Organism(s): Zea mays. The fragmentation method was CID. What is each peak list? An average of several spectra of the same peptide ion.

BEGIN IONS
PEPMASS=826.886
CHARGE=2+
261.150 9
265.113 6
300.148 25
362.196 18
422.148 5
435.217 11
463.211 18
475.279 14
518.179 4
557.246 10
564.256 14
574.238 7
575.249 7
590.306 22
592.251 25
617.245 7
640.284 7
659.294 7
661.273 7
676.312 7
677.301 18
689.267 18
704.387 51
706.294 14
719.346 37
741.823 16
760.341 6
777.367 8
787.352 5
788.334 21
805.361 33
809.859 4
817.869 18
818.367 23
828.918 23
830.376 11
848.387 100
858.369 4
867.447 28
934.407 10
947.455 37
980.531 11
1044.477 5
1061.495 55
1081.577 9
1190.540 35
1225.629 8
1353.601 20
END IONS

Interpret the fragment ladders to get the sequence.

Precursor at m/z 826.886 and 2+, hence neutral mass 1651.757 Da.

The y series goes from the C-terminus, and its starting value is water plus a proton (19.018):
y2 261.150: +242.132 = possibly E + L/I, or K + N
y3 362.196: +101.046 = T
y4 475.279: +113.083 = L/I
y5 590.306: +115.027 = D
y6 719.346: +129.040 = E
y7 848.387: +129.041 = E
y8 947.455: +99.068 = V
y9 1061.495: +114.040 = N
y10 1190.540: +129.045 = E
y11 1353.601: +163.061 = Y
From: last y ion; to: whole peptide (MH+); difference: 299.16 = possibly L/I + W

For the b series, read from the N-terminus and start from a proton (1.007):
b ion 300.148: +299.141 = an unresolved gap
b ion 463.211: +163.063 = Y
b ion 592.251: +129.040 = E
b ion 706.294: +114.043 = N
b ion 805.361: +99.067 = V
b ion 934.407: +129.046 = E

Reading, N- to C-terminus: [gap 299.141]YENVEEDLT[gap 242.132] (unresolved stretches are given as masses). Any L could be I.

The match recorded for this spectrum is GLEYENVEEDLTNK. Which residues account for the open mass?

The gap of 299.141 is GLE, calculated 299.148.
The gap of 242.132 is NK, calculated 242.138.
Peptide mass: 1651.758 Da (calculated).

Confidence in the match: secure
Peaks accounted for:
y2	261.150
y3	362.196
y4	475.279
y5	590.306
y6	719.346
y7	848.387
y8	947.455
y9	1061.495
y10	1190.540
y11	1353.601
y11++	677.301
y12++	741.823
b3	300.148
b4	463.211
b5	592.251
b6	706.294
b7	805.361
b8	934.407
y7-H2O	830.376
y9-NH3	1044.477
b5-H2O	574.238
b6-NH3	689.267
b7-H2O	787.352
b7-NH3	788.334
a4	435.217
a5	564.256
a7	777.367
prec-H2O++	817.869
prec-NH3++	818.367
EYE internal	422.148